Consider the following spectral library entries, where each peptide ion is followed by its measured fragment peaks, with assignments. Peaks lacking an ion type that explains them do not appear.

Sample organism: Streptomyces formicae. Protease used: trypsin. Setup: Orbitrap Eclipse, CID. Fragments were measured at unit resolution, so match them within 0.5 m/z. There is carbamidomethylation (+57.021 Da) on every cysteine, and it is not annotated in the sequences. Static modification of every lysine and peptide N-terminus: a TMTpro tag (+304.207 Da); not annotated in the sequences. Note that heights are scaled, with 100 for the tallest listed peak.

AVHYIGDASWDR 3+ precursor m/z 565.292
306.74 80 b3(2+)
376.21 6 b1
388.21 100 b4(2+)
444.76 34 b5(2+)
451.36 6 y8-H2O(2+)
473.28 12 b6(2+)
475.33 40 b2
530.86 36 b7(2+)
612.35 35 b3
613.41 15 b3 iso1
634.36 18 y5
635.31 10 y5 iso1
749.32 10 y6
760.35 6 b11(2+)
806.40 79 y7
919.43 38 y8
1082.44 9 y9
Estimated confidence: firm, 99%

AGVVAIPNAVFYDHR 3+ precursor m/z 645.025
312.17 8 y2
316.21 10 b4(2+)
351.75 18 b5(2+)
532.37 12 b3
549.51 17 b9(2+)
551.23 9 y9-NH3(2+) or y9-H2O(2+)
559.78 100 y9(2+)
590.35 8 y4
616.36 9 y10(2+)
631.44 21 b4
632.38 4 b4 iso1
702.50 61 b5
703.44 11 b5 iso1
737.34 17 y5
815.54 84 b6
816.56 23 b6 iso1
819.49 10 y6-NH3
836.38 10 y6
837.46 4 y6 iso1
1021.52 6 y8
1118.54 69 y9
1119.54 30 y9 iso1
Estimated confidence: firm, 99%